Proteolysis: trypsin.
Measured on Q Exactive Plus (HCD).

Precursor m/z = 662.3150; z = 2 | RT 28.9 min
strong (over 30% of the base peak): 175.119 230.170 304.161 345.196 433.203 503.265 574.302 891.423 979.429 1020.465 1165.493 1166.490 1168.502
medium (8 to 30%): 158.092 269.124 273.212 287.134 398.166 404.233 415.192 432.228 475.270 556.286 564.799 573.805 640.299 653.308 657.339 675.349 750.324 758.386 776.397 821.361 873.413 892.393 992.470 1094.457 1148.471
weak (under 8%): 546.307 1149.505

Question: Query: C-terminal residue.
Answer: Arginine (R).

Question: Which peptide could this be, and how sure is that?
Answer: (+229.16)-DSAATTDEER, very high

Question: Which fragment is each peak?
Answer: 158.092 is y1-NH3 | 175.119 is y1 | 230.170 is whole tag | 287.134 is y2-NH3 | 304.161 is y2 | 345.196 is b1 | 404.233 is a2 | 415.192 is y3-H2O | 432.228 is b2 | 433.203 is y3 | 475.270 is a3 | 503.265 is b3 | 546.307 is a4 | 556.286 is b4-H2O | 574.302 is b4 | 653.308 is parent-H2O²⁺ | 657.339 is b5-H2O | 675.349 is b5 | 750.324 is y6 | 758.386 is b6-H2O | 776.397 is b6 | 821.361 is y7 | 873.413 is b7-H2O | 891.423 is b7 | 892.393 is y8 | 979.429 is y9 | 992.470 is a8 | 1020.465 is b8 | 1149.505 is b9

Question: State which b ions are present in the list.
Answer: b1, b2, b3, b4, b5, b6, b7, b8 and b9.

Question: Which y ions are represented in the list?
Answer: y1, y2, y3, y6, y7, y8 and y9.

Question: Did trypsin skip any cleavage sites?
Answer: No, none.